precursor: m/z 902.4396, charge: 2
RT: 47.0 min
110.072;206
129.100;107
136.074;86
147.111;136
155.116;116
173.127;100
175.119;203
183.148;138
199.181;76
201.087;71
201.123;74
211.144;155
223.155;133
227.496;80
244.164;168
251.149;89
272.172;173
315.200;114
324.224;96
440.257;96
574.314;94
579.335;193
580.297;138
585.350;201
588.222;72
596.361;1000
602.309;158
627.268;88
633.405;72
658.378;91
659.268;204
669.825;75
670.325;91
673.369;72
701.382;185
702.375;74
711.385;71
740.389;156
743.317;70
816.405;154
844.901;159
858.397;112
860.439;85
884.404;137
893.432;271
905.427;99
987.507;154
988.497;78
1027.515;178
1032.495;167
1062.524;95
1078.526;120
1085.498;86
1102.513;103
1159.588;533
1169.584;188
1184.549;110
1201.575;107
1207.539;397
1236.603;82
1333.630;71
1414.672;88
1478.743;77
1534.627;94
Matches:
1) FGLFHVDFEDPARPR via the M+1 peak (fairly high)
Modifications: none; Calculated monoisotopic mass: 1801.8900 Da; Share of listed intensity explained: 41%; Species: Bos taurus; Measured neutral mass: 1802.865 Da (M+1 peak); Residues the ladder does not order: F1-F4, F8-E9, P11-R13
Interpreted peaks: 596.361 y5, 1207.539 b10, 893.432 prec-NH3 2+, 110.072 H immonium, 175.119 y1, 579.335 y5-NH3, 701.382 b6, 272.172 y2, 602.309 b5, 987.507 y8, 816.405 b7, 1184.549 y10-NH3, 1201.575 y10, 1102.513 y9, 574.314 a5, 670.325 y11 2+ iso1, 1085.498 y9-NH3, 669.825 y11 2+, 711.385 y6

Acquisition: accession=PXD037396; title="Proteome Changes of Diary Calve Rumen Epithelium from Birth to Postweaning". This one is from Bos taurus. Recorded for this sample: strain: Holstein; material: rumen epithelium. The protease here was trypsin. Spectra were acquired by HCD fragmentation; the instrument was Q Exactive HF.